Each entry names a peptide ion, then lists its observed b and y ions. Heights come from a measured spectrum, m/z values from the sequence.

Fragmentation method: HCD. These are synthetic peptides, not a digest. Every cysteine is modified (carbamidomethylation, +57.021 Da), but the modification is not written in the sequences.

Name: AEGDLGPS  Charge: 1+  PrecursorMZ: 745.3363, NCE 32
543.241:17 b6
486.219:18 b5
373.208:17 y4
373.135:50 b4
260.124:56 y3
258.108:10 b3
203.103:100 y2
201.087:27 b2

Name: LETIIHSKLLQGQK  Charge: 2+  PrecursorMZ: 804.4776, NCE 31
1461.842:5 b13
1365.821:5 y12
1276.762:15 b11
1264.774:6 y11
1151.690:45 y10
1148.704:15 b10
1038.605:100 y9
1035.620:9 b9
922.536:10 b8
901.547:64 y8
814.515:22 y7
794.441:11 b7
747.936:12 y13++
731.425:12 b13++
707.409:26 b6
686.420:18 y6
683.414:52 y12++
667.396:4 b12++
638.885:3 b11++
632.890:14 y11++
576.348:24 y10++
573.336:20 y5
570.350:11 b5
519.806:35 y9++
460.251:21 y4
457.266:36 b4
344.182:57 b3
332.193:32 y3
275.171:7 y2
243.134:28 b2
147.113:13 y1

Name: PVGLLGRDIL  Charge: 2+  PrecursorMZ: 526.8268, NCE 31
955.594:27 y9
921.552:1 b9
856.525:100 y8
808.468:2 b8
799.504:8 y7
686.420:25 y6
573.336:16 y5
461.279:2 b9++
404.737:9 b8++
367.234:6 b4
254.150:16 b3
197.128:18 b2
132.102:2 y1

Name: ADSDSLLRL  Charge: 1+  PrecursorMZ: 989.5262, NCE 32
918.489:1 y8
858.432:14 b8
803.462:100 y7
716.430:3 y6
702.330:4 b7
601.403:83 y5
589.246:9 b6
514.371:3 y4
476.162:7 b5
401.287:3 y3
389.130:4 b4
288.203:6 y2
274.103:2 b3
187.071:1 b2

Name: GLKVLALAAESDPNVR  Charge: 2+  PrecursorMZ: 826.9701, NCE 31
1354.733:10 y13
1255.664:27 y12
1168.657:3 b12
1142.580:29 y11
1071.543:25 y10
966.598:1 b10
958.459:37 y9
887.422:28 y8
837.556:4 b9
816.385:12 y7
766.519:8 b8
741.917:3 y14++
695.481:13 b7
687.342:10 y6
600.310:4 y5
582.397:17 b6
511.360:16 b5
485.283:100 y4
398.276:42 b4
299.208:12 b3
274.187:2 y2
175.119:8 y1
171.113:2 b2

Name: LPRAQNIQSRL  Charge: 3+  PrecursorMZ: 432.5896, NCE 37
929.516:10 y8
730.421:9 y6
680.384:76 b6
616.378:16 y5
591.839:83 y10++
582.833:3 b10++
566.341:22 b5
543.312:7 y9++
503.294:100 y4
438.282:4 b4
375.235:42 y3
367.245:3 b3
340.696:6 b6++
288.203:5 y2
283.674:2 b5++
132.102:10 y1

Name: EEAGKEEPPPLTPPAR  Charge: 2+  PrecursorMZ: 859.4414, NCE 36
1203.637:20 y11
1074.594:14 y10
945.552:100 y9
848.499:19 y8
773.331:7 b7
751.446:9 y7
644.289:7 b6
541.309:4 y5
515.246:8 b5
473.279:6 y9++
440.262:26 y4
424.753:8 y8++
330.130:2 b3
259.092:7 b2
175.119:3 y1

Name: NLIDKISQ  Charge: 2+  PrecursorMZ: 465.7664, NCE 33
816.483:5 y7
703.398:100 y6
590.314:76 y5
475.287:17 y4
352.203:5 y6++
347.193:9 y3
341.218:18 b3
234.108:24 y2
228.134:40 b2
147.076:23 y1

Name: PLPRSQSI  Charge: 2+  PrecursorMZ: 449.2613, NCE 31
800.462:10 y7
766.421:2 b7
687.378:100 y6
679.389:2 b6
590.326:1 y5
219.134:2 y2
211.144:10 b2
132.102:2 y1